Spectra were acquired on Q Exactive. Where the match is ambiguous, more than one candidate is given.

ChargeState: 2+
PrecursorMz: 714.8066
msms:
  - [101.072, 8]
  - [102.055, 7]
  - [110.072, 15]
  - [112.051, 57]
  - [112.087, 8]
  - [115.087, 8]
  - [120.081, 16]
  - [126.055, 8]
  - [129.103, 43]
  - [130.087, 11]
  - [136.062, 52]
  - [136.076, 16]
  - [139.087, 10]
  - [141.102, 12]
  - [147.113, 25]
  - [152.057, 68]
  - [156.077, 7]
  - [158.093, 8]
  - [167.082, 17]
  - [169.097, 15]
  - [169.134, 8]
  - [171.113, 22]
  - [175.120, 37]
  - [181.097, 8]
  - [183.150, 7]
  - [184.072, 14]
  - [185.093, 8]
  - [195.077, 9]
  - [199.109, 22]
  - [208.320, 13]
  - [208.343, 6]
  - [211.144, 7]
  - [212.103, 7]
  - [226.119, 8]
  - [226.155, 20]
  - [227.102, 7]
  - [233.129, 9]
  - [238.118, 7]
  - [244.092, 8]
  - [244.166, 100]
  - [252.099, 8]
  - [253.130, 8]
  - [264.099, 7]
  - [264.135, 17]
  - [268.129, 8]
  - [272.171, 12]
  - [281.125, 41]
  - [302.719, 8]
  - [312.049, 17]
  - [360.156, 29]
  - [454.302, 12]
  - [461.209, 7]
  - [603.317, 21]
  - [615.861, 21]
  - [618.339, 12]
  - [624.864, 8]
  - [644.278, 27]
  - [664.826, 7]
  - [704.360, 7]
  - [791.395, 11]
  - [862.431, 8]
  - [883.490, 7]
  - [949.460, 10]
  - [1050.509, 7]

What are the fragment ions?
mz,ion
120.08,immonium F
129.10,y1-H2O
130.09,y1-NH3
147.11,y1
184.07,b2-H3PO4
226.16,y2-H2O
244.17,y2
281.13,b3-H3PO4
360.16,internal PFD
461.21,internal TPFD
603.32,y5
704.36,y6
791.40,y7
862.43,y8
949.46,y9
1050.51,y10

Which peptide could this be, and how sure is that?
1) S(ph)NPTSASTPFDPK, very high

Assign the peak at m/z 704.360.
The ion y6 gives the peak at m/z 704.360; it corresponds to the last 6 residues (TPFDPK), charge 1+.

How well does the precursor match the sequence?
From the calculated m/z, 714.8058, an error of +1.2 ppm follows.